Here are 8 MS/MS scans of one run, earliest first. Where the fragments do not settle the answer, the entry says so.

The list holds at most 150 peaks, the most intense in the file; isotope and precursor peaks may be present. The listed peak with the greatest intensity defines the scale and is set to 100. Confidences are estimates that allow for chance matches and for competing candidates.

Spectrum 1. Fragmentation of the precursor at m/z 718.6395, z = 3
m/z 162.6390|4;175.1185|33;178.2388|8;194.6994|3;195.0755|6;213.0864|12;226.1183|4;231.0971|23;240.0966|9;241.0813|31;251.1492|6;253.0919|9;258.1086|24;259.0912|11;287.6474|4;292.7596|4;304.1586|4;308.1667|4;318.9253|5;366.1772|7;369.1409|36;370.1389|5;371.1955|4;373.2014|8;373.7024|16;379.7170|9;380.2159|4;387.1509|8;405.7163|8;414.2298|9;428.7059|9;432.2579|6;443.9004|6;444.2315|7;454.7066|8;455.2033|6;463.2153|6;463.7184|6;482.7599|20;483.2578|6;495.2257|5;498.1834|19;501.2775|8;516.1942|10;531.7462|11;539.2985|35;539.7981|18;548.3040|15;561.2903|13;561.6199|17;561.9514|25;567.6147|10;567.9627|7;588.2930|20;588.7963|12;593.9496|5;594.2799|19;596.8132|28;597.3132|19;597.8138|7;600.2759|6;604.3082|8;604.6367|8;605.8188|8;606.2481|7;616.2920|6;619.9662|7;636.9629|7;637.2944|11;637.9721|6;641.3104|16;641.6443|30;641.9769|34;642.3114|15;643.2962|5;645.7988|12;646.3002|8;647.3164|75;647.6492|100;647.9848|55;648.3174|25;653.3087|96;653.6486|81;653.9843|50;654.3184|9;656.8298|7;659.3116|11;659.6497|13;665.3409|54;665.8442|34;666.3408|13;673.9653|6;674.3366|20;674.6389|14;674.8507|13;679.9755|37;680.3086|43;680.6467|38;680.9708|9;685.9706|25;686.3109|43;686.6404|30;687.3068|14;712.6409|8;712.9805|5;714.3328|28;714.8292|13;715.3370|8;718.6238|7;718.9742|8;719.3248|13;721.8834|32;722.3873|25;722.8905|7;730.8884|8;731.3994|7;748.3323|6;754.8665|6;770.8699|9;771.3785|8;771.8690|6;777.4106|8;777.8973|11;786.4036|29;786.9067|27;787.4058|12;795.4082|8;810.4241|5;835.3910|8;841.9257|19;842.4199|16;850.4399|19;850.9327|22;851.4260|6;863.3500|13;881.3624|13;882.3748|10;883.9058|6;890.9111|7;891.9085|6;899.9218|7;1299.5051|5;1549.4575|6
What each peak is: 175.12 is y1, 304.16 is y2, 432.26 is y3, 428.71 is y6++, 259.09 is b2, 387.15 is b3, 516.19 is b4, 881.36 is b7, 501.28 is y4-H3PO4, 379.72 is y6-H3PO4++, 463.22 is y7-H3PO4++, 531.75 is y8-H3PO4++, 588.29 is y9-H3PO4++, 645.80 is y10-H3PO4++, 714.33 is y11-H3PO4++, 770.87 is y12-H3PO4++, 835.39 is y13-H3PO4++, 241.08 is b2-H2O, 369.14 is b3-H2O, 498.18 is b4-H2O, 748.33 is b6-H2O, 863.35 is b7-H2O, 231.10 is a2, 685.97 is precursor-H3PO4+++, 712.64 is precursor-H2O+++, 366.18 is internal-LHD, 380.22 is y6-H3PO4++ isotope, 463.72 is y7-H3PO4++ isotope, 588.80 is y9-H3PO4++ isotope, 646.30 is y10-H3PO4++ isotope, 686.31 is precursor-H3PO4+++ isotope, 686.64 is precursor-H3PO4+++ 2nd isotope, 712.98 is precursor-H2O+++ isotope, 714.83 is y11-H3PO4++ isotope, 715.34 is y11-H3PO4++ 2nd isotope, 771.38 is y12-H3PO4++ isotope
Interpretation: EEQELHDIHS[Phospho]TRS[Phospho]KER (confidence 75%); else EEQELHDIHS[Phospho]T[Phospho]RSKER (confidence 25%)
Same sequence; the site is what is uncertain.
Source protein: Neuronal membrane glycoprotein M6-a (Gpm6a, P35802)

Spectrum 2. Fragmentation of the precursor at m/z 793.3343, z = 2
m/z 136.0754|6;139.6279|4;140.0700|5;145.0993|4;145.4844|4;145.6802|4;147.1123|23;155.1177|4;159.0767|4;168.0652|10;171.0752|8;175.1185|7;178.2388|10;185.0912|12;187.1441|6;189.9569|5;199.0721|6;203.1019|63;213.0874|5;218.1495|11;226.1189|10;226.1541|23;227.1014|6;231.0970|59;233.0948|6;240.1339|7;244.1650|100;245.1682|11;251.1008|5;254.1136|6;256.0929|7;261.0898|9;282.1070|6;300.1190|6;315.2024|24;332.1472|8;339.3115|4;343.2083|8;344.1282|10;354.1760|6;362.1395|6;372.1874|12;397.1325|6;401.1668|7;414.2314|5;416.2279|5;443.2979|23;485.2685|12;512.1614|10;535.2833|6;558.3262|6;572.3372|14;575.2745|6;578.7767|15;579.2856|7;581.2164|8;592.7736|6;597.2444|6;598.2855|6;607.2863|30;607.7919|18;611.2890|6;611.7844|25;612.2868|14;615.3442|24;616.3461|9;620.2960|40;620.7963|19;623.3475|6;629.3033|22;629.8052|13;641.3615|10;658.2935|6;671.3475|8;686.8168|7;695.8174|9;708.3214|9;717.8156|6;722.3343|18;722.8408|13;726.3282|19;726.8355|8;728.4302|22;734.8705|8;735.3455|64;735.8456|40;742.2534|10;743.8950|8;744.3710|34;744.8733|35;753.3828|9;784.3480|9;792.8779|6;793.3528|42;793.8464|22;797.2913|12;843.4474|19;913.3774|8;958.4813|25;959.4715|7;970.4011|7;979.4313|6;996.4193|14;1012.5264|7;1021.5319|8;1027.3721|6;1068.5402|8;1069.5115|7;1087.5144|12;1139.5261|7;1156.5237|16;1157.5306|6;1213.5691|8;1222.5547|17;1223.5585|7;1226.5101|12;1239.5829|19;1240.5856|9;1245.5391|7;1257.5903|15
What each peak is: 147.11 is y1, 244.17 is y2, 315.20 is y3, 443.30 is y4, 558.33 is y5, 615.34 is y6, 728.43 is y7, 843.45 is y8, 958.48 is y9, 1087.51 is y10, 231.10 is b2, 332.15 is b3, 226.15 is y2-H2O, 1069.51 is y10-H2O, 578.78 is y11-H3PO4++, 1257.59 is y12-H3PO4, 629.30 is y12-H3PO4++, 213.09 is b2-H2O, 401.17 is b4-H3PO4, 203.10 is a2, 372.19 is internal-GDKA, 414.23 is internal-LGDK, 245.17 is y2 isotope, 616.35 is y6 isotope, 629.81 is y12-H3PO4++ isotope
Interpretation: TETS[Phospho]EDDLGDKAPK (confidence 99%)
Source protein: Receptor expression-enhancing protein 2 (Reep2, Q8VCD6)

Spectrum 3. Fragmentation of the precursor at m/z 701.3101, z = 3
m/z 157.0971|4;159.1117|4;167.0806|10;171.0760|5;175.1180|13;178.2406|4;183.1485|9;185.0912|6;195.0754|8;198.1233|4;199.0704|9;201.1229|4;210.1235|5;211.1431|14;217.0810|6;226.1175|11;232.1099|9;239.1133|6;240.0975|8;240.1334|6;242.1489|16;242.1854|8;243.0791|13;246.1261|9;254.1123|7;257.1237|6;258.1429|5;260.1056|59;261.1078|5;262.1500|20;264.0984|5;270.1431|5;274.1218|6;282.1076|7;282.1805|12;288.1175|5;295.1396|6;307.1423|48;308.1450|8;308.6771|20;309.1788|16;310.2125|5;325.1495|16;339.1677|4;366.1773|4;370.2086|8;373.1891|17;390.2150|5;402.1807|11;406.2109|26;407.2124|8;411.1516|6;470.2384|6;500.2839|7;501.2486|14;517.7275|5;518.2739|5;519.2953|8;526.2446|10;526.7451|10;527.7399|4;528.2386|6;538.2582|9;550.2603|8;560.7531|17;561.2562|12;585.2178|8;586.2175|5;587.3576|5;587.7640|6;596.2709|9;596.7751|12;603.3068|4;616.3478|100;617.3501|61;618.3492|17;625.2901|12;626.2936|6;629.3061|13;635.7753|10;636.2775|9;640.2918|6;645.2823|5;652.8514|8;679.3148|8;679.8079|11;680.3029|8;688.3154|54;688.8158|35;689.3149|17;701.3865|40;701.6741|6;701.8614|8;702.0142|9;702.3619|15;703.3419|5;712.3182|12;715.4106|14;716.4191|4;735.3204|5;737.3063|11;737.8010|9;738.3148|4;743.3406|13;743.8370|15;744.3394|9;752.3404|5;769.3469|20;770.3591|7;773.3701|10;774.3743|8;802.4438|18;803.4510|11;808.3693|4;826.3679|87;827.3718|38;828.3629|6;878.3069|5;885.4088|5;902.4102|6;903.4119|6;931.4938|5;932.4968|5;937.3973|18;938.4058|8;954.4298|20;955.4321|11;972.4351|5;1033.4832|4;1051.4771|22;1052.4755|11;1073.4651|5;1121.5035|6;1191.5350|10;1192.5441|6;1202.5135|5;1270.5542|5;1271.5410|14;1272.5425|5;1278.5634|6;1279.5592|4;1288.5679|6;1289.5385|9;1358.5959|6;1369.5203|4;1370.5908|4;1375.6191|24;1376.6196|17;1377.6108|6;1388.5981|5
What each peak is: 175.12 is y1, 262.15 is y2, 538.26 is y4, 625.29 is y5, 712.32 is y6, 769.35 is y7, 826.37 is y8, 954.43 is y9, 1051.48 is y10, 526.24 is y10++, 737.31 is y14++, 260.11 is b2, 373.19 is b3, 501.25 is b4, 629.31 is b5, 808.37 is y8-H2O, 937.40 is y9-NH3, 1033.48 is y10-H2O, 517.73 is y10-NH3++, 560.75 is y11-H3PO4++, 1191.54 is y12-H3PO4, 596.27 is y12-H3PO4++, 1278.56 is y13-H3PO4, 1375.62 is y14-H3PO4, 688.32 is y14-H3PO4++, 752.34 is y15-H3PO4++, 232.11 is a2, 157.10 is internal-PS-CO, 167.08 is internal-PS-H2O, 185.09 is internal-PS, 198.12 is internal-QP-CO, 199.07 is internal-ES-H2O, 217.08 is internal-ES, 226.12 is internal-QP, 242.15 is internal-LQ, 246.13 is internal-C[Carbamidomethyl]L-CO, 257.12 is internal-QQ, 274.12 is internal-C[Carbamidomethyl]L, 370.21 is internal-LQQ, 402.18 is internal-C[Carbamidomethyl]LQ, 261.11 is b2 isotope, 526.75 is y10++ isotope, 561.26 is y11-H3PO4++ isotope, 596.78 is y12-H3PO4++ isotope, 626.29 is y5 isotope, 688.82 is y14-H3PO4++ isotope, 689.31 is y14-H3PO4++ 2nd isotope, 827.37 is y8 isotope, 938.41 is y9-NH3 isotope, 955.43 is y9 isotope, 1052.48 is y10 isotope, 1192.54 is y12-H3PO4 isotope, 1279.56 is y13-H3PO4 isotope, 1376.62 is y14-H3PO4 isotope
Interpretation: VC[Carbamidomethyl]LQQPSAS[Phospho]PQGGSSFESR (confidence 90%)
Source protein: Ribosomal protein S6 kinase delta-1 (Rps6kc1, Q8BLK9)

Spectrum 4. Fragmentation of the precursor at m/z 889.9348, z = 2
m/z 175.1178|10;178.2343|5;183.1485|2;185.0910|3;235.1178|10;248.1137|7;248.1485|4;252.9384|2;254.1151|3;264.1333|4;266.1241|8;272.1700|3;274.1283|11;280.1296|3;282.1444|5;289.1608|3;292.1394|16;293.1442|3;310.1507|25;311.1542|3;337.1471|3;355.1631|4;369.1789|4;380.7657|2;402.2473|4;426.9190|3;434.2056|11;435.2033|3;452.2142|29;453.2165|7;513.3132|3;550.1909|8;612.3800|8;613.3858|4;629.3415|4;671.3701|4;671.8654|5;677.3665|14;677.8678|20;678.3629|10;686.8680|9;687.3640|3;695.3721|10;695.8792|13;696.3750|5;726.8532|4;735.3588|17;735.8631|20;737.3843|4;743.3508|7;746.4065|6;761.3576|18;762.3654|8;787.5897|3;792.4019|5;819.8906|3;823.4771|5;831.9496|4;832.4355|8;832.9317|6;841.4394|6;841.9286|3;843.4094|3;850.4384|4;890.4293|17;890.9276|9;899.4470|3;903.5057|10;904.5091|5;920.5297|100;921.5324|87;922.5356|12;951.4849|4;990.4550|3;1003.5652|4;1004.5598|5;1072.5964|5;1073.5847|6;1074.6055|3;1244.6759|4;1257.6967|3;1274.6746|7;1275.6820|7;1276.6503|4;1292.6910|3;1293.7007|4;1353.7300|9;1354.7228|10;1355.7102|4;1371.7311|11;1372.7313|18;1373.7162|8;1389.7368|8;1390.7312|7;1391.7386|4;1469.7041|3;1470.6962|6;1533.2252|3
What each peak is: 175.12 is y1, 289.16 is y2, 402.25 is y3, 612.38 is y5, 823.48 is y7, 920.53 is y8, 1469.70 is y13, 735.36 is y13++, 310.15 is b3, 903.51 is y8-NH3, 1003.57 is y9-H3PO4, 1274.67 is y12-H3PO4, 1371.73 is y13-H3PO4, 726.85 is y13-NH3++, 292.14 is b3-H2O, 761.36 is b8-H3PO4, 264.13 is internal-PPS-H2O, 282.14 is internal-PPS, 369.18 is internal-PPSS, 550.19 is internal-PPSST[Phospho], 293.14 is b3-H2O isotope, 311.15 is b3 isotope, 613.39 is y5 isotope, 735.86 is y13++ isotope, 762.37 is b8-H3PO4 isotope, 904.51 is y8-NH3 isotope, 921.53 is y8 isotope, 922.54 is y8 2nd isotope, 1004.56 is y9-H3PO4 isotope, 1275.68 is y12-H3PO4 isotope
Interpretation: ATHPPSST[Phospho]PPNPLLNR (confidence 80%); else ATHPPSS[Phospho]TPPNPLLNR (confidence 10%); else ATHPPS[Phospho]STPPNPLLNR (confidence 5%)
Same sequence; the site is what is uncertain.
Source protein: Voltage-dependent L-type calcium channel subunit beta-1 (Cacnb1, Q8R3Z5)

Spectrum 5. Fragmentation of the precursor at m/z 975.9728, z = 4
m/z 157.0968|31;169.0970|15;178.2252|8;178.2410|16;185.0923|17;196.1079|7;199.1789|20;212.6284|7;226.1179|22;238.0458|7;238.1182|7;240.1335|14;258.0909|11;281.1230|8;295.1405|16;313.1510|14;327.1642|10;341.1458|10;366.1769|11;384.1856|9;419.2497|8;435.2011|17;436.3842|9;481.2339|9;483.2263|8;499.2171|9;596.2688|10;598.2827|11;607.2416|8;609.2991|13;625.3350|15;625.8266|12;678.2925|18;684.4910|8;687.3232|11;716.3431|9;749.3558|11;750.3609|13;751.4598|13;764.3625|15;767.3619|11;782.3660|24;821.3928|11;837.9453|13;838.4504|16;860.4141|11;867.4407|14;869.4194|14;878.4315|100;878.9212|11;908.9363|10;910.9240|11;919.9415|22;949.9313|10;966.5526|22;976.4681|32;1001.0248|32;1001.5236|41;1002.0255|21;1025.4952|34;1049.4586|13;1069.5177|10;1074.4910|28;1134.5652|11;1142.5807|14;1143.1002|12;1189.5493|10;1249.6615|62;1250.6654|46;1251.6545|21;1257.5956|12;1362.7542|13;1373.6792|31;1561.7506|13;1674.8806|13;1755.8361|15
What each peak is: 751.46 is y6, 966.55 is y8, 1249.66 is y11, 625.34 is y11++, 1362.75 is y12, 1674.88 is y15, 837.95 is y15++, 1001.02 is y19++, 281.12 is b4-H3PO4, 481.23 is b6-H3PO4, 609.30 is b7-H3PO4, 767.36 is b9-H3PO4, 240.13 is internal-PAA, 295.14 is internal-PSQ-H2O, 313.15 is internal-PSQ, 327.16 is internal-PAAS, 384.19 is internal-QGTP, 499.22 is internal-PADQS, 596.27 is internal-PADQSP, 838.45 is y15++ isotope, 1001.52 is y19++ isotope, 1002.03 is y19++ 2nd isotope, 1250.67 is y11 isotope
Interpretation: GS[Phospho]PGSIQGTPC[Carbamidomethyl]PGTQLGPQPAASPSQLPADQSPHTLRK (confidence 60%); else GSPGS[Phospho]IQGTPC[Carbamidomethyl]PGTQLGPQPAASPSQLPADQSPHTLRK (confidence 20%); else GSPGSIQGT[Phospho]PC[Carbamidomethyl]PGTQLGPQPAASPSQLPADQSPHTLRK (confidence 5%)
Same sequence; the site is what is uncertain.
Source protein: Rho GTPase-activating protein 44 (Arhgap44, Q5SSM3)

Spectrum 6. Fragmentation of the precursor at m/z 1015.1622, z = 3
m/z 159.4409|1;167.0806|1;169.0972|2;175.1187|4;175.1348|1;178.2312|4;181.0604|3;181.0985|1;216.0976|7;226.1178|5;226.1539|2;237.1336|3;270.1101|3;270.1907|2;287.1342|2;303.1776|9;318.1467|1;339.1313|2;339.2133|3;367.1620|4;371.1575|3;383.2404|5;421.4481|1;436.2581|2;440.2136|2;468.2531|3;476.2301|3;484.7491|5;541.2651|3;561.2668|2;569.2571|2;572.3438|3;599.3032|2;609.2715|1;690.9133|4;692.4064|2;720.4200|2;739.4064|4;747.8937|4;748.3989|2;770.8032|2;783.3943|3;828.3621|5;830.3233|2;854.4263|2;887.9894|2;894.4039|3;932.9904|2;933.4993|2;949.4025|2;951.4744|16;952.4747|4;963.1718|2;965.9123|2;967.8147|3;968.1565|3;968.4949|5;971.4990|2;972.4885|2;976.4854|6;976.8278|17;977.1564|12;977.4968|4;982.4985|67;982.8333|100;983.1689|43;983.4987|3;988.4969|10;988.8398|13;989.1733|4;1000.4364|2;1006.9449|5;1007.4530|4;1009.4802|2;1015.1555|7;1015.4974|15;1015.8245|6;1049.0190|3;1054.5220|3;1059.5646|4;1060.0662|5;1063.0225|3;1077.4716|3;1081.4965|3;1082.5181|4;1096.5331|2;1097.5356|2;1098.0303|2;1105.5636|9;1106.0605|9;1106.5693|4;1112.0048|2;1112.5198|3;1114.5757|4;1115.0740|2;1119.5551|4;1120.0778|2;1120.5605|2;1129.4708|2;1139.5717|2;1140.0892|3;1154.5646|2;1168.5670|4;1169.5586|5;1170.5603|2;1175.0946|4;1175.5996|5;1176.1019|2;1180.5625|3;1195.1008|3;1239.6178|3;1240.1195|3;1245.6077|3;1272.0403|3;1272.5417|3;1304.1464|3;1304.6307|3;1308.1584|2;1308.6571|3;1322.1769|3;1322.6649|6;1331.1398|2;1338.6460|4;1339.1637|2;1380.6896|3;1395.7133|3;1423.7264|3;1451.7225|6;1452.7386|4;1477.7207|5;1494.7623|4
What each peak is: 175.12 is y1, 303.18 is y2, 561.27 is y4, 484.75 is y8++, 1096.53 is y9, 599.30 is y10++, 1494.76 is y13, 747.89 is y13++, 783.39 is y14++, 932.99 is y17++, 1059.56 is y20++, 1139.57 is y21++, 1175.09 is y22++, 1239.62 is y23++, 1304.15 is y24++, 270.19 is b2, 854.43 is y7-NH3, 951.47 is y8-NH3, 476.23 is y8-NH3++, 1180.56 is y10-NH3, 1477.72 is y13-NH3, 1338.65 is y25-H3PO4++, 339.21 is b3-H3PO4, 468.25 is b4-H3PO4, 339.13 is b5-H2O++, 828.36 is b7-H3PO4, 1081.50 is b10-H3PO4, 541.27 is b10-H3PO4++, 1380.69 is b13-H3PO4, 1451.72 is b14-H3PO4, 1322.18 is b25-H3PO4++, 982.50 is precursor-H3PO4+++, 1009.48 is precursor-NH3+++, 1015.16 is precursor+++, 169.10 is internal-AP, 226.12 is internal-QP, 748.40 is y13++ isotope, 933.50 is y17++ isotope, 952.47 is y8-NH3 isotope, 982.83 is precursor-H3PO4+++ isotope, 983.17 is precursor-H3PO4+++ 2nd isotope, 983.50 is precursor-H3PO4+++ 3rd isotope, 1015.50 is precursor+++ isotope, 1015.82 is precursor+++ 2nd isotope, 1060.07 is y20++ isotope, 1097.54 is y9 isotope, 1175.60 is y22++ isotope, 1176.10 is y22++ 2nd isotope, 1240.12 is y23++ isotope
Interpretation: RLS[Phospho]EEAC[Carbamidomethyl]PGVLSVAPTVTQPPGREEQR (confidence 99%)
Source protein: A-kinase anchor protein 1, mitochondrial (Akap1, O08715)

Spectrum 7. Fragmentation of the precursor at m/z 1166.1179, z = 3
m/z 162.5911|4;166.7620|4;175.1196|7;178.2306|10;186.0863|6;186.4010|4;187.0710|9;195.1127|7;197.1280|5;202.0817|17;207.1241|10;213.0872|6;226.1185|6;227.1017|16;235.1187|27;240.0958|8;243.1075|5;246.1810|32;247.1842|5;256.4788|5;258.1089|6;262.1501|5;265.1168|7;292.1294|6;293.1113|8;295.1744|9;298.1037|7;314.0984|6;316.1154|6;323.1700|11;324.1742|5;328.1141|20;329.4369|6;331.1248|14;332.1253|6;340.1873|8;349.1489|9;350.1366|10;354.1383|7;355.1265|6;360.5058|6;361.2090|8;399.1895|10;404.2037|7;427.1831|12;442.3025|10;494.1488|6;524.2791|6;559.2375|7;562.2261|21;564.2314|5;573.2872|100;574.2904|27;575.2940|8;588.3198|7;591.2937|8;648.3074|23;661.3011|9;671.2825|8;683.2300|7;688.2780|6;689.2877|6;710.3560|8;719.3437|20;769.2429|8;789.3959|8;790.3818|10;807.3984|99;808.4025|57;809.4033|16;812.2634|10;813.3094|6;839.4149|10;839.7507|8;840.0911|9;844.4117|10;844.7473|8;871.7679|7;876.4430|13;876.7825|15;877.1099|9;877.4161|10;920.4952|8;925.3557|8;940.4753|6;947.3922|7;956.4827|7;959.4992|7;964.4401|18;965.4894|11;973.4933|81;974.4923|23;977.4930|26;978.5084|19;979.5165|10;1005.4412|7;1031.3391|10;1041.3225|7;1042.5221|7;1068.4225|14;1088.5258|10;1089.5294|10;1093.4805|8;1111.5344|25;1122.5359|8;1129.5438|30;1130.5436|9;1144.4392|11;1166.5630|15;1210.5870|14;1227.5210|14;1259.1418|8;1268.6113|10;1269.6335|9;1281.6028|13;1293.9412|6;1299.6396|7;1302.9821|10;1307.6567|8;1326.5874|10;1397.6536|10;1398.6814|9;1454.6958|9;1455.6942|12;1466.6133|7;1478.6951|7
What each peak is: 175.12 is y1, 262.15 is y2, 591.29 is y6, 648.31 is y7, 719.34 is y8, 790.38 is y9, 877.42 is y10, 964.44 is y11, 1093.48 is y12, 769.24 is b7, 1031.34 is b9, 1144.44 is b10, 1466.61 is y16-NH3, 671.28 is b7-H3PO4
Interpretation: RGS[Phospho]DASDFDLLETQS[Phospho]AC[Carbamidomethyl]SDTSESSAAGGQGSSR (confidence 10%); else RGSDAS[Phospho]DFDLLETQS[Phospho]AC[Carbamidomethyl]SDTSESSAAGGQGSSR (confidence 10%); else RGS[Phospho]DASDFDLLETQSAC[Carbamidomethyl]SDTS[Phospho]ESSAAGGQGSSR (confidence 10%); else RGS[Phospho]DASDFDLLETQSAC[Carbamidomethyl]S[Phospho]DTSESSAAGGQGSSR (confidence 10%); else something unlisted (confidence 60%)
Same sequence; the site is what is uncertain.

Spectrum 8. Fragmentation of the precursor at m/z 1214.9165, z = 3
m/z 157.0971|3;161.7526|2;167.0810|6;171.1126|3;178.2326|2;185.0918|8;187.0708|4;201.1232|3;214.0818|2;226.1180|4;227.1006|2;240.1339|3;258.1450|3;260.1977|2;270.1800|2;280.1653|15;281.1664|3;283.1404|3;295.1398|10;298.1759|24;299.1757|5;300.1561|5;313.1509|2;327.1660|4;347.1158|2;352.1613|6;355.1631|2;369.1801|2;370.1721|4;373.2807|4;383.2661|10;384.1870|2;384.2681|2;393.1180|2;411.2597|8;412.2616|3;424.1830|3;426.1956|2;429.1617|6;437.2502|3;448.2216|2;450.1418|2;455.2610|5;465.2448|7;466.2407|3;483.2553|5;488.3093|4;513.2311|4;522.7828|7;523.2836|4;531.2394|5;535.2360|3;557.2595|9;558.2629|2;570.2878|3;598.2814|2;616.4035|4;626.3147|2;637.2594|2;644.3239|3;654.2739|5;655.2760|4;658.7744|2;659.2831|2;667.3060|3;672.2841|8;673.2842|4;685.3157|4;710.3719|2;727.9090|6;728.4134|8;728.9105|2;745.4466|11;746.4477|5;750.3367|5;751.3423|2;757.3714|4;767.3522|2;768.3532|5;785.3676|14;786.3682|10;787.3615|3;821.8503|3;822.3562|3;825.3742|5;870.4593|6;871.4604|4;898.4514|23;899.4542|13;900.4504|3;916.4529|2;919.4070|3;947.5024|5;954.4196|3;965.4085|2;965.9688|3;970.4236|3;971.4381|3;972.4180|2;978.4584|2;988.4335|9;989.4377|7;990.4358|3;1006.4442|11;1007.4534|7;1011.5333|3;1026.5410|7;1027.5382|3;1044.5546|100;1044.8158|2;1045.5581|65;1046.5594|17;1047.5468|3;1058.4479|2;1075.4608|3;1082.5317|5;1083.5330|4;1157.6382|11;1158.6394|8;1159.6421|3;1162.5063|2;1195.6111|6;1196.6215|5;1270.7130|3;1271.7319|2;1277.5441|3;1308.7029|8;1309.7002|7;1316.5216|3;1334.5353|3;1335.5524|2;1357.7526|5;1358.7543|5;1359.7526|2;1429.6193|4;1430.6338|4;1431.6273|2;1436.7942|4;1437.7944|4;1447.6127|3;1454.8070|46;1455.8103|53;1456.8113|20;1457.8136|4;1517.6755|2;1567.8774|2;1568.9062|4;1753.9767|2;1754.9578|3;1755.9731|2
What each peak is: 260.20 is y2, 373.28 is y3, 488.31 is y4, 616.40 is y5, 745.45 is y6, 947.50 is y8, 1044.55 is y9, 522.78 is y9++, 1157.64 is y10, 1270.71 is y11, 1357.75 is y12, 1454.81 is y13, 727.91 is y13++, 185.09 is b2, 313.15 is b3, 370.17 is b4, 483.26 is b5, 570.29 is b6, 685.32 is b7, 1006.44 is b10, 728.41 is y6-NH3, 1026.54 is y9-H2O, 1436.79 is y13-H2O, 167.08 is b2-H2O, 295.14 is b3-H2O, 352.16 is b4-H2O, 465.24 is b5-H2O, 667.31 is b7-H2O, 768.35 is b8-H2O, 825.37 is b9-H2O, 988.43 is b10-H2O, 1075.46 is b11-H2O, 1162.51 is b12-H2O, 1334.54 is b14-H2O, 157.10 is a2, 455.26 is a5, 978.46 is a10, 171.11 is internal-GL, 187.07 is internal-GE, 201.12 is internal-LS, 226.12 is internal-PQ, 240.13 is internal-EK-H2O, 258.15 is internal-EK, 280.17 is internal-IPS-H2O, 283.14 is internal-PQG, 298.18 is internal-IPS, 300.16 is internal-LGE, 411.26 is internal-IPSL, 429.16 is internal-PSDE, 557.26 is internal-PSDEK, 598.28 is internal-PQGLSD, 672.28 is internal-PSDEKD, 281.17 is internal-IPS-H2O isotope, 412.26 is internal-IPSL isotope, 523.28 is y9++ isotope, 558.26 is internal-PSDEK isotope, 673.28 is internal-PSDEKD isotope, 746.45 is y6 isotope, 989.44 is b10-H2O isotope, 990.44 is b10-H2O 2nd isotope, 1007.45 is b10 isotope, 1027.54 is y9-H2O isotope, 1045.56 is y9 isotope, 1046.56 is y9 2nd isotope, 1158.64 is y10 isotope, 1159.64 is y10 2nd isotope, 1358.75 is y12 isotope, 1359.75 is y12 2nd isotope, 1437.79 is y13-H2O isotope, 1455.81 is y13 isotope, 1456.81 is y13 2nd isotope, 1457.81 is y13 3rd isotope
Interpretation: SPQGLSDTGYSSDGISGS[Phospho]LGEIPSLIPSDEKDLLK (confidence 35%); else SPQGLSDTGYSSDGIS[Phospho]GSLGEIPSLIPSDEKDLLK (confidence 25%); else SPQGLSDTGYSS[Phospho]DGISGSLGEIPSLIPSDEKDLLK (confidence 20%); else SPQGLSDTGYS[Phospho]SDGISGSLGEIPSLIPSDEKDLLK (confidence 10%)
Same sequence; the site is what is uncertain.
Source protein: Protein piccolo (Pclo, Q9QYX7)

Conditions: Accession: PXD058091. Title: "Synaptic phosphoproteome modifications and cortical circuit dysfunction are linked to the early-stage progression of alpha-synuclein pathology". The sample was prepared from Mus musculus. Sample conditions: strain: C57; material: sensorimotor cortex homogenate; treatment: alpha-synuclein preformed fibrils; time: 3 months post-injection; extract: phosphopeptide enrichment (PolyMAC). Protein cleavage by trypsin. MS instrument: Orbitrap Fusion Lumos | fragmentation: HCD.